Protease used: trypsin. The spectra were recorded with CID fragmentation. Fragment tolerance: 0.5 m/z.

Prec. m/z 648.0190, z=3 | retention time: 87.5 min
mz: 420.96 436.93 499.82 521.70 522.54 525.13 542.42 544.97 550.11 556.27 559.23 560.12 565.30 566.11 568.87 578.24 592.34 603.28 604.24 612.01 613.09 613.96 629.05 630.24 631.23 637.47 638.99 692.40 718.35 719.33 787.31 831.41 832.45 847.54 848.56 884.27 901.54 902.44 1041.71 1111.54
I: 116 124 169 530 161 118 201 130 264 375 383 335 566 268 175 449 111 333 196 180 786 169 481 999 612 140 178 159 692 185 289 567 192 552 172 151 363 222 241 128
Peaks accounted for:
603.28	y5
718.35	y6
831.41	y7
1041.71	y9
521.70	y9++
578.24	y10++
692.40	y12++
847.54	y15++
559.23	b5
787.31	b7
901.54	b8
499.82	b9++
1111.54	b10
556.27	b10++
613.09	b11++
884.27	b16++ or b8-NH3
719.33	y6 isotope
832.45	y7 isotope
902.44	b8 isotope
Match: FTPNVDLNPLIDPLFAR
Posterior probability: 90%
Molecular formula: C91H140N22O25 | Mass error: -0.4 ppm | Share of listed intensity explained: 54% | Bonds covered: 8 of 16 | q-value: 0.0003 | Observed mass: 1941.035 Da